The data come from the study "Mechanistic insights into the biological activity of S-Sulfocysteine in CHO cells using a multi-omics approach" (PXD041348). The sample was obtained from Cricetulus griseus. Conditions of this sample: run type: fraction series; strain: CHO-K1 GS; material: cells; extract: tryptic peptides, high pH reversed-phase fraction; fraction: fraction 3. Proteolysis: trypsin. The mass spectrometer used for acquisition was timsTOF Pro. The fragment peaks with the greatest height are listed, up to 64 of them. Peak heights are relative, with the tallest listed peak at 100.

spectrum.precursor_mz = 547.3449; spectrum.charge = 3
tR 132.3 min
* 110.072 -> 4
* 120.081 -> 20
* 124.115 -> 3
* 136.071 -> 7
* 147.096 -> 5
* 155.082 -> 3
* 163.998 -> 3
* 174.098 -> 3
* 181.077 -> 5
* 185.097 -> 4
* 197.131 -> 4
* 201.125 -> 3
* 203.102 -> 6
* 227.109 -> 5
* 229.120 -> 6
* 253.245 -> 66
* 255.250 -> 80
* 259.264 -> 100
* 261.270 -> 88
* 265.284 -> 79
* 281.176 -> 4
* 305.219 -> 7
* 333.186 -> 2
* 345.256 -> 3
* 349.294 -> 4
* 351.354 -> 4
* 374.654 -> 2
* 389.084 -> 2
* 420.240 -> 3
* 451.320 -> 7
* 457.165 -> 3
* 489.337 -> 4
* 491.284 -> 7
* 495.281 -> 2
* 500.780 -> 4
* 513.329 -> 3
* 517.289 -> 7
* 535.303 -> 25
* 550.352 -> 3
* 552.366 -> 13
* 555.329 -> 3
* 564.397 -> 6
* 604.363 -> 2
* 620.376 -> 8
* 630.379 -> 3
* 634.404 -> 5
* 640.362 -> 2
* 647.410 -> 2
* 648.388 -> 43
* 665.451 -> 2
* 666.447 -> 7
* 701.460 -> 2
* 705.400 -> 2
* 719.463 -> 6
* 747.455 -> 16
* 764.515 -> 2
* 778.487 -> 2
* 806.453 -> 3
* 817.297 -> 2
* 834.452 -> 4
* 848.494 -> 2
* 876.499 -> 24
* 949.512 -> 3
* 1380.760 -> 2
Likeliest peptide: (tmtpro)-ETLVEVLTK(tmtpro)
Confidence in the match: 0.99
Formula: C62[13C]14H132N12[15N]4O22
Precursor mass error: +4.6 ppm
Explained intensity: 20%
Cleavages seen: 7 of 8
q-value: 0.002
Stretches of unproven order: E1-T2
Explained peaks: 451.320 (y1) | 552.366 (y2) | 665.451 (y3) | 764.515 (y4) | 535.303 (b2) | 648.388 (b3) | 747.455 (b4) | 876.499 (b5) | 517.289 (b2-H2O) | 630.379 (b3-H2O) | 719.463 (a4)